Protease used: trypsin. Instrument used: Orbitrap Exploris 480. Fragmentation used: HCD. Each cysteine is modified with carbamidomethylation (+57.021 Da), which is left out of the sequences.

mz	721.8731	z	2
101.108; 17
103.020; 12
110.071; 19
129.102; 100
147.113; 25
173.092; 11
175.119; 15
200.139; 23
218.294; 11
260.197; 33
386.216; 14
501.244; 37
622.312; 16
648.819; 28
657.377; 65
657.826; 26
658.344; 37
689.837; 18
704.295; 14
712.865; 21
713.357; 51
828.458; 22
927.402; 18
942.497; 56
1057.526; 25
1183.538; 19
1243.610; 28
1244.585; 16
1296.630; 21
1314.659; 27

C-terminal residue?
Lysine, symbol K.

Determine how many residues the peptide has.
Number of residues: 12.

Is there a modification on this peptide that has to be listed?
No modification to report.

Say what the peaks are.
101.108 → a1
129.102 → y1-18
147.113 → y1
200.139 → b2
260.197 → y2
386.216 → b3
501.244 → b4
622.312 → y10^2
648.819 → b11^2
657.826 → y11^2
712.865 → prec-18^2
713.357 → prec-17^2
828.458 → y7
942.497 → y8
1057.526 → y9
1183.538 → b10
1243.610 → y10
1296.630 → b11
1314.659 → y11

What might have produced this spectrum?
KAWDNPRGEELK (99%)

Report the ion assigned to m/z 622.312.
m/z 622.312, ion y10^2, the last 10 residues (WDNPRGEELK), charge 2+.

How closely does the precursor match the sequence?
Calculation gives m/z 721.8730, hence an error of +0.2 ppm.